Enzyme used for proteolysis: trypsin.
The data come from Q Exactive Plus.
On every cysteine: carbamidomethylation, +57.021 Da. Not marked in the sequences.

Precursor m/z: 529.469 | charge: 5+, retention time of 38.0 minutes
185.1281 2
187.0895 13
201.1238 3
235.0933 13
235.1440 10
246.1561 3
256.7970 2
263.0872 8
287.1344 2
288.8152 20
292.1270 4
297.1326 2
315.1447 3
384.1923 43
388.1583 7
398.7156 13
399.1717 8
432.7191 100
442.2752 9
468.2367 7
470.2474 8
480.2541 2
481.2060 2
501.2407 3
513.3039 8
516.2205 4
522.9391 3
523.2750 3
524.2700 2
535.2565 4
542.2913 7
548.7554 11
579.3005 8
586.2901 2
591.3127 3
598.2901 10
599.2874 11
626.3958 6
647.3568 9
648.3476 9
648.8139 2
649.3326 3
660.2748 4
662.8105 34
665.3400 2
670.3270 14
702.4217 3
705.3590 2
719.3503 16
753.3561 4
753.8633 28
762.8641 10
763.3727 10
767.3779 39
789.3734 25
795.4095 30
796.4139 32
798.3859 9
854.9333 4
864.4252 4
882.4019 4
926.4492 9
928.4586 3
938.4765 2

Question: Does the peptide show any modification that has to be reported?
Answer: None.

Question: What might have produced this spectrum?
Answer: YSHLSEELHVEISALAPPAESHAR
Conf.: 0.99

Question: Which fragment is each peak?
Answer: 185.1281 (AL internal), 201.1238 (LS internal), 246.1561 (y2), 288.8152 (y8+++), 384.1923 (y7++), 388.1583 (b3), 432.7191 (y8++), 468.2367 (y9++), 470.2474 (y4), 501.2407 (b4), 548.7554 (b9++), 598.2901 (b10++), 599.2874 (y5), 662.8105 (b11++), 670.3270 (y6), 719.3503 (b12++), 753.8633 (b13-H2O++), 762.8641 (b13++), 763.3727 (b13++ isotope), 767.3779 (y7), 798.3859 (b14++), 854.9333 (b15++), 864.4252 (y8)